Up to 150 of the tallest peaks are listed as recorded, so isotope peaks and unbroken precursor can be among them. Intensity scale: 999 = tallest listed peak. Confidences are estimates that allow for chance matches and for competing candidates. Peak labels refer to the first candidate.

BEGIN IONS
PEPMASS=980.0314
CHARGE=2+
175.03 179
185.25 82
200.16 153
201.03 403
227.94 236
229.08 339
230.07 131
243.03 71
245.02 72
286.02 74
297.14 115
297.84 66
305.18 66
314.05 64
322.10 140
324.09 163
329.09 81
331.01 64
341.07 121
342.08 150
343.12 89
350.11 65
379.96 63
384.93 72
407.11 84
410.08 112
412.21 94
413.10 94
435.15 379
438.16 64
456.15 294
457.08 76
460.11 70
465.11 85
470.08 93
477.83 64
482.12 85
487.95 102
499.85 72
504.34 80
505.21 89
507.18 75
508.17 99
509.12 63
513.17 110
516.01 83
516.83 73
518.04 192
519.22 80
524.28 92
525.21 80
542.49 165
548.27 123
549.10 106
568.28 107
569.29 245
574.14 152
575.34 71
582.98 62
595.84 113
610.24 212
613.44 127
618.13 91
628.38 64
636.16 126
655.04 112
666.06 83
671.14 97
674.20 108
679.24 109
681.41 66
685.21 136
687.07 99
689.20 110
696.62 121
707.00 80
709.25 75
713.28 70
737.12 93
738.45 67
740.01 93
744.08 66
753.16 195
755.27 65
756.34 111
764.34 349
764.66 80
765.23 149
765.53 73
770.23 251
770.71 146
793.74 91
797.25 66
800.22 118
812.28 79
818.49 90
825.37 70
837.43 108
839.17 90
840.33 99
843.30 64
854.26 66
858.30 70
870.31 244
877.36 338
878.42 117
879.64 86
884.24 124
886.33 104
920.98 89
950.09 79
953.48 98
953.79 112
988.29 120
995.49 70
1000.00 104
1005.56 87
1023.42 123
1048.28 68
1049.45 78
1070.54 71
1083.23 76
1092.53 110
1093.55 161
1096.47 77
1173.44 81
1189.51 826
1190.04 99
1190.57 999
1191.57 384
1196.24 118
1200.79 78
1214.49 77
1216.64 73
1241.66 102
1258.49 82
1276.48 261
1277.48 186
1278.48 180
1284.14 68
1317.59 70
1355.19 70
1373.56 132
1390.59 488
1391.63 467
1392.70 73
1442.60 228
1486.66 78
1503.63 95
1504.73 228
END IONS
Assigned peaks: 175.03 (y1); 201.03 (a2); 229.08 (b2); 314.05 (a3); 322.10 (y2); 324.09 (b3-H2O); 342.08 (b3); 435.15 (y3); 438.16 (b4-H2O); 456.15 (b4); 457.08 (b4 13C); 548.27 (y4); 569.29 (b5); 764.34 (y6); 770.23 (b7); 877.36 (y7); 878.42 (y7 13C); 1005.56 (y8); 1092.53 (y9); 1189.51 (y10); 1276.48 (y11); 1277.48 (y11 13C); 1373.56 (y12-NH3); 1390.59 (y12); 1391.63 (y12 13C); 1486.66 (y13-NH3); 1503.63 (y13)
Shortlist: {"DLLNLNSPSQLSELLFR": 0.99}
Molecular formula: C87H143N23O28
Calculated mass: 1958.0473 Da
Backbone bonds with an ion: 14 of 16
From protein: DNA polymerase I (Tery_0546, Q118S8)
Residues: 675-691
Protein's organism: Trichodesmium erythraeum
Residues the ladder does not order: D1-L2, S12-E13

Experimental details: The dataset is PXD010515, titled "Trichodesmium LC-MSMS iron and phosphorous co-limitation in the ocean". The origin of the sample is Trichodesmium erythraeum IMS101. Sample conditions: strain: IMS101. Cleavage enzyme: trypsin. Spectra were acquired on Orbitrap Fusion. Fragments were measured at unit resolution, so match them within 0.5 m/z.